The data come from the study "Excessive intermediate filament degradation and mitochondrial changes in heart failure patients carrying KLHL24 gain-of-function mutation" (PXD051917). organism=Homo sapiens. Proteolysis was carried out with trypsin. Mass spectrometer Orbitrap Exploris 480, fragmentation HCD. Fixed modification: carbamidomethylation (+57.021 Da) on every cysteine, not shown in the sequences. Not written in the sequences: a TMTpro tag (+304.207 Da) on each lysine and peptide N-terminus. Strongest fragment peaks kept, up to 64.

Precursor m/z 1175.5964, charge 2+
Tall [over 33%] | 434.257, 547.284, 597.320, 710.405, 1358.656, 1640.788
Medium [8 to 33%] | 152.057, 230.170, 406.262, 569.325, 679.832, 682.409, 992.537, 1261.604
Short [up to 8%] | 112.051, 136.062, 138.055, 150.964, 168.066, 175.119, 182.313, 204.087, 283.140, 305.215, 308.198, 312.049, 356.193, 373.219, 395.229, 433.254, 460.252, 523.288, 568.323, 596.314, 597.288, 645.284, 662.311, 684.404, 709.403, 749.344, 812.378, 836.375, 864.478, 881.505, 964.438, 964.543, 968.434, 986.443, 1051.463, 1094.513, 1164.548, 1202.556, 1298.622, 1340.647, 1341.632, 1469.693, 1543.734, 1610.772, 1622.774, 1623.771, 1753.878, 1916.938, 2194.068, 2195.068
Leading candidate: EYIPGQPPLSQSSDSSPTR
Chance of being right: 0.99
Molecular formula: C95[13C]7H161N25[15N]2O36; Mass error: +0.4 ppm; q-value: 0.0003; Organism: Homo sapiens
Marked peaks:
* 175.119 = y1
* 283.140 = int. PGQ
* 305.215 = cleaved tag
* 308.198 = int. PPL
* 356.193 = y3-NH3
* 373.219 = y3
* 395.229 = int. PPLS
* 406.262 = a1
* 434.257 = b1
* 460.252 = y4
* 523.288 = int. PPLSQ
* 547.284 = y5
* 569.325 = a2
* 597.320 = b2
* 645.284 = y6-NH3
* 662.311 = y6
* 679.832 = y13++
* 682.409 = a3
* 710.405 = b3
* 749.344 = y7
* 812.378 = y16-NH3++
* 836.375 = y8
* 864.478 = b5
* 964.438 = y9
* 964.543 = a6
* 992.537 = b6
* 1051.463 = y10
* 1164.548 = y11
* 1261.604 = y12
* 1340.647 = y13-H2O
* 1341.632 = y13-NH3
* 1358.656 = y13
* 1469.693 = y14-NH3
* 1543.734 = y15
* 1622.774 = y16-H2O
* 1623.771 = y16-NH3
* 1640.788 = y16
* 1753.878 = y17
* 1916.938 = y18